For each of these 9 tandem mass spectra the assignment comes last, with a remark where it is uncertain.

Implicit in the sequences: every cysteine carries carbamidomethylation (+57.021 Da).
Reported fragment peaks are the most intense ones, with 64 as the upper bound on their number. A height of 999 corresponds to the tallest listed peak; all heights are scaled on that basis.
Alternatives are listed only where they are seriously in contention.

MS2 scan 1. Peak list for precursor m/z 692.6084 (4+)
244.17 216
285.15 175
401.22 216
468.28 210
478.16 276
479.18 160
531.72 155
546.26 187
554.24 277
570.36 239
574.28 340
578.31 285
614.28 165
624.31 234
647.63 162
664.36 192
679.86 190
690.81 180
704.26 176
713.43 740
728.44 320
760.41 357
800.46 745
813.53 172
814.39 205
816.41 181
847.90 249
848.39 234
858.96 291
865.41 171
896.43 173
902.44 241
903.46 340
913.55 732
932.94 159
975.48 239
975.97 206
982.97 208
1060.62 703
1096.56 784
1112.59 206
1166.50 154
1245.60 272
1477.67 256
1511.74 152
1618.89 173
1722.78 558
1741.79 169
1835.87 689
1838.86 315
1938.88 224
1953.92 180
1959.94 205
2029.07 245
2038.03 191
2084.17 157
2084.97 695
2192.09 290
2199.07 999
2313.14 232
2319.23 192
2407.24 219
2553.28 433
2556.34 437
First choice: NVFSKPGYCPEYRVPCPFVLIPK
Estimated confidence: 60%
Other candidates: none in contention
Measured neutral mass: 2766.404 Da
Explained peaks: 244.17 y2, 813.53 y7, 1096.56 y18++, 2038.03 y16, 2192.09 y18, 2407.24 y20

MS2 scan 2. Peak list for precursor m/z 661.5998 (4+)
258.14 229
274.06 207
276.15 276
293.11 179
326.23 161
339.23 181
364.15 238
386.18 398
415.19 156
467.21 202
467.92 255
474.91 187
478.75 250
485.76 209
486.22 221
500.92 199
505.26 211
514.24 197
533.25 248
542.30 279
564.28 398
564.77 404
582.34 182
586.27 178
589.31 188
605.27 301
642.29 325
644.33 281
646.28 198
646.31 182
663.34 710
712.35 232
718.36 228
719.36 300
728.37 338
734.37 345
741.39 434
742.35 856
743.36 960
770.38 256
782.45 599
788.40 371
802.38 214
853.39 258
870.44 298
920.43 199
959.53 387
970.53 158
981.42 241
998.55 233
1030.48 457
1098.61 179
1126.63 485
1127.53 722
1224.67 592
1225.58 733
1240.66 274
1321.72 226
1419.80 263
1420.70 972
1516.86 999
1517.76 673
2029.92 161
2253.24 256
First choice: KECIKEPIKPPPVPCKPTHMEK
Estimated confidence: 90%
Other candidates: none in contention
Mods: only the fixed ones
Elemental formula: C117H195N31O32S3
Error: -1.7 ppm
Measured neutral mass: 2642.370 Da
Explained peaks: 276.15 y2, 386.18 b6-NH3++, 742.35 y6, 770.38 b6-H2O, 788.40 b6, 870.44 y7, 1030.48 y8, 1126.63 b9, 1127.53 y9, 1420.70 y12, 1516.86 b13, 1517.76 y13

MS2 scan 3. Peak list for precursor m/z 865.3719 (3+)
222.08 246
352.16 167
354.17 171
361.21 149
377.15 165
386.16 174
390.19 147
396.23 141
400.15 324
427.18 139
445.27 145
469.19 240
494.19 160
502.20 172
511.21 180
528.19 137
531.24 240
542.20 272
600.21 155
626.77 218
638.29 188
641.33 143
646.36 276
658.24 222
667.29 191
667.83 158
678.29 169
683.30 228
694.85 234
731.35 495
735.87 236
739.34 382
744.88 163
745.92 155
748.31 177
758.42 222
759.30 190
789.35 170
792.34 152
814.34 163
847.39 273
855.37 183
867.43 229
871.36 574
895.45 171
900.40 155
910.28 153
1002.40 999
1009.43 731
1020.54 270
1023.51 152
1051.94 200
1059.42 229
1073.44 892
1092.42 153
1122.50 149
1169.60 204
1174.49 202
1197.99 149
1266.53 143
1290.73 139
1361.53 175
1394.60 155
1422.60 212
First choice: VTYMVHDFEEGGGVAMGM[Oxidation]YNQDK
Estimated confidence: 90%
Other candidates: none in contention
Mods: oxidation on M18
Elemental formula: C111H164N28O38S3
Error: +0.6 ppm
Measured neutral mass: 2593.094 Da
Explained peaks: 390.19 y3, 427.18 y7-H2O++, 531.24 internal-YMVH, 683.30 b12++, 731.35 b6, 792.34 y15-H2O++, 814.34 y6, 871.36 y7, 1002.40 y8, 1073.44 y9, 1122.50 b9, 1394.60 a13, 1422.60 b13

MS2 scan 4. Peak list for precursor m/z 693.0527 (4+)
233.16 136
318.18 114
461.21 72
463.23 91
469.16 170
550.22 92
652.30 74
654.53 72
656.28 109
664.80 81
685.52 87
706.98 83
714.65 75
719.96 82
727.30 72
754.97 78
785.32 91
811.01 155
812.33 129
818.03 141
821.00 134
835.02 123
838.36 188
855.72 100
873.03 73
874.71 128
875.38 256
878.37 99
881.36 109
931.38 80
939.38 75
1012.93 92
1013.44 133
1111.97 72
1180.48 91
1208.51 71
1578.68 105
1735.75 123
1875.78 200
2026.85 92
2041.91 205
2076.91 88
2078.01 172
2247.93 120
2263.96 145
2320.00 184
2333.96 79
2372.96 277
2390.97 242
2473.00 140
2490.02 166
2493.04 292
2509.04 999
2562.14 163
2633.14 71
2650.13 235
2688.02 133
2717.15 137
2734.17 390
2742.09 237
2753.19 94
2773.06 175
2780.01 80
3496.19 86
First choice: FIGNCHPDHLHCCINMKELEGST
Estimated confidence: 90%
Other candidates: none in contention
Mods: only the fixed ones
Elemental formula: C115H177N35O37S4
Error: -4.0 ppm
Measured neutral mass: 2768.182 Da
Explained peaks: 233.16 a2, 318.18 b3, 463.23 internal-PDHL, 469.16 internal-GNCH, 550.22 b13+++, 656.28 b11-NH3++, 664.80 b11++, 818.03 y20+++, 874.71 y22+++, 881.36 b14++, 1578.68 y13, 1875.78 b15, 2263.96 b18, 2320.00 y19-H2O, 2509.04 y21, 2633.14 b22-NH3, 2650.13 b22

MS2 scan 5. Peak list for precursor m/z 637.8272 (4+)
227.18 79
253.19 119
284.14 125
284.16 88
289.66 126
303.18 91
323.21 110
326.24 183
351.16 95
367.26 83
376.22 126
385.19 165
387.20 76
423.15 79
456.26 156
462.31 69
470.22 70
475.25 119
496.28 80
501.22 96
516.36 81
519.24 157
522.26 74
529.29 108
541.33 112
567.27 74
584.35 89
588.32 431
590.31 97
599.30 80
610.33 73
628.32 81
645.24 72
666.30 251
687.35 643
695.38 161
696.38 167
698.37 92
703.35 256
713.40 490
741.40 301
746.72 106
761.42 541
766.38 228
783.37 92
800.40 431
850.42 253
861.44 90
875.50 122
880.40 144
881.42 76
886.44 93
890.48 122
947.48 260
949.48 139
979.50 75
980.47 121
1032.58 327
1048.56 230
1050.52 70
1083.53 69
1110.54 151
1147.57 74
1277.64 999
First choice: EATRPSVPSGTLELYFPDHLYR
Estimated confidence: 90%
Other candidates: none in contention
Mods: none
Elemental formula: C116H174N30O35
Error: +1.5 ppm
Measured neutral mass: 2547.280 Da
Explained peaks: 588.32 y4, 590.31 b12-NH3++, 703.35 y5, 741.40 b7, 783.37 y6-NH3, 800.40 y6, 947.48 y7, 1083.53 b11, 1110.54 y8

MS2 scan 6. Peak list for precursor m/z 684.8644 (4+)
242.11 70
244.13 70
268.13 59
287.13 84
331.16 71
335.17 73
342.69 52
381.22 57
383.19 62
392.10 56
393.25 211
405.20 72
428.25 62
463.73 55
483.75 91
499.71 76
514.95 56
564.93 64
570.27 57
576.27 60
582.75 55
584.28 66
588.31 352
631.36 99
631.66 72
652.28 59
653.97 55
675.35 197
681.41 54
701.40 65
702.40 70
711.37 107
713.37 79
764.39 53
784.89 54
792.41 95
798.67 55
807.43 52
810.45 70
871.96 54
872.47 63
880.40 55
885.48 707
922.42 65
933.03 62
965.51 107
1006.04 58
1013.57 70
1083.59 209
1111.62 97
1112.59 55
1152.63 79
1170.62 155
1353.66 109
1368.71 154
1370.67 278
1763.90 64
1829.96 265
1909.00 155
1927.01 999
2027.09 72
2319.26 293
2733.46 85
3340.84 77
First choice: TSAASPPVVPSAEQSRPIVEEELSKK
Estimated confidence: 90%
Other candidates: none in contention
Mods: none
Elemental formula: C118H198N32O42
Error: -2.1 ppm
Measured neutral mass: 2735.428 Da
Explained peaks: 242.11 b3-H2O, 331.16 b4, 381.22 internal-SPPV, 393.25 internal-PPVV, 514.95 y13+++, 711.37 b8, 792.41 b9-H2O, 810.45 b9, 871.96 y15++, 1111.62 y20++, 1829.96 y16, 1909.00 y17-H2O, 1927.01 y17, 2319.26 y21

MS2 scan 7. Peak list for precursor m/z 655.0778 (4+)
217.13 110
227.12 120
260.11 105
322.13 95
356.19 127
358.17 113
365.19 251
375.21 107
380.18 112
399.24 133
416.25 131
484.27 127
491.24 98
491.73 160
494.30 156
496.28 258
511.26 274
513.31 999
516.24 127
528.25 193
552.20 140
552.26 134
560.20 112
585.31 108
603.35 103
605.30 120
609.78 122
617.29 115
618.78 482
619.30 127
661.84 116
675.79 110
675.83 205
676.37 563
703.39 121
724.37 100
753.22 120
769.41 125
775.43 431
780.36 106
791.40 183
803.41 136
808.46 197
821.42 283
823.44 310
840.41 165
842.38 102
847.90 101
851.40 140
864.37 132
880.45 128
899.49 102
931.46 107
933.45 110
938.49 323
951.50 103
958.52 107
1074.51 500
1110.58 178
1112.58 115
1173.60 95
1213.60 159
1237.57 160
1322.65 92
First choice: HNLFTPEPHYIPGYAGFYPQLR
Estimated confidence: 90%
Other candidates: none in contention
Mods: none
Elemental formula: C126H173N31O31
Error: -3.5 ppm
Measured neutral mass: 2616.282 Da
Explained peaks: 365.19 b3, 416.25 y3, 496.28 y4-NH3, 511.26 internal-PHYI, 513.31 y4, 528.25 b9-H2O++, 609.78 b10-H2O++, 618.78 b10++, 676.37 y5, 823.44 y6, 880.45 y7, 951.50 y8

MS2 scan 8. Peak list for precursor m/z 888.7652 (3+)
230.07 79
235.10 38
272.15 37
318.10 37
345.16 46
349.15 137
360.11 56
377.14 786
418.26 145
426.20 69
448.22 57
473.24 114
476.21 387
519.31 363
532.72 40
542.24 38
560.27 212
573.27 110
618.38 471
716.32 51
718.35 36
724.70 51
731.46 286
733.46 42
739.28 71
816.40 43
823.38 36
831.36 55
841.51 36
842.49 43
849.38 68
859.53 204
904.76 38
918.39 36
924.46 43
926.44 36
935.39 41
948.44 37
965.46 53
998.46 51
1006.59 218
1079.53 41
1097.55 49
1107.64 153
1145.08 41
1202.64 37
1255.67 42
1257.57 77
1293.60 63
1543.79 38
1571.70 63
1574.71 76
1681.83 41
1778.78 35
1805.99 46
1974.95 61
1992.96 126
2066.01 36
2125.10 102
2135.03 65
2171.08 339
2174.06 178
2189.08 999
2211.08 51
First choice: NDFVPVFESSSNSM[Oxidation]TFQIVTGLTK
Estimated confidence: 99%
Other candidates: none in contention
Mods: oxidation on M14
Elemental formula: C118H182N28O40S
Error: -1.9 ppm
Measured neutral mass: 2663.274 Da
Explained peaks: 230.07 b2, 349.15 a3, 360.11 b3-NH3, 377.14 b3, 418.26 y4, 448.22 a4, 476.21 b4, 519.31 y5, 560.27 internal-PVFES, 573.27 b5, 618.38 y6, 731.46 y7, 841.51 y8-H2O, 842.49 y8-NH3, 859.53 y8, 948.44 b8, 1006.59 y9, 1107.64 y10, 1974.95 y18-H2O, 1992.96 y18, 2171.08 y20-H2O, 2189.08 y20

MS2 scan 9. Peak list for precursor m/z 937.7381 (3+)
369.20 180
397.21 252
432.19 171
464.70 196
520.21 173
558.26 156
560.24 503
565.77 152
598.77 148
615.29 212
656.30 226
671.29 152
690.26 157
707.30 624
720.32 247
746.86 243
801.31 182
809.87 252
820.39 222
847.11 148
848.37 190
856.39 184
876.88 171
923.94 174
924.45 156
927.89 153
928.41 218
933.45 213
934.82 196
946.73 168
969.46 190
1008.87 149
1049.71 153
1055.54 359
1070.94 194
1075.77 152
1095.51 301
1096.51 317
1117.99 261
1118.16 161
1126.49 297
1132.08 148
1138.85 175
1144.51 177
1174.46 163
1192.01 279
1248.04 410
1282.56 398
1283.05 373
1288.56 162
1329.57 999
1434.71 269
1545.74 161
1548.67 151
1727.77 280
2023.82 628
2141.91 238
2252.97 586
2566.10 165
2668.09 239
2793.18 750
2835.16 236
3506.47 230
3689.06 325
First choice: M[Oxidation]VANQLDNCMNGQMVEHLMDSVMK
Estimated confidence: 90%
Other candidates: none in contention
Mods: oxidation on M1
Elemental formula: C112H187N33O39S6
Error: -2.3 ppm
Measured neutral mass: 2810.192 Da
Explained peaks: 432.19 b4, 560.24 b5, 656.30 b6-NH3, 809.87 y14++, 1117.99 y19-NH3++, 1126.49 y19++, 1174.46 b20++, 1283.05 y22++, 2023.82 y17

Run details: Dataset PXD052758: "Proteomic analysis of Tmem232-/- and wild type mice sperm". Species sampled: Mus musculus. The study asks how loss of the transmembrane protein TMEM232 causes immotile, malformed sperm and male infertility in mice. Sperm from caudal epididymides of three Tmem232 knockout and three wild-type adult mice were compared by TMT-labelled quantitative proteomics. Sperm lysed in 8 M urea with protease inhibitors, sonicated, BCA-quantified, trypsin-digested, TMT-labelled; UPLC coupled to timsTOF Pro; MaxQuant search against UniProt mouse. Enzyme used for proteolysis: trypsin. Tandem mass spectra were obtained on timsTOF Pro. Multiply charged fragments may be listed at their singly charged m/z, since the data were charge-deconvoluted.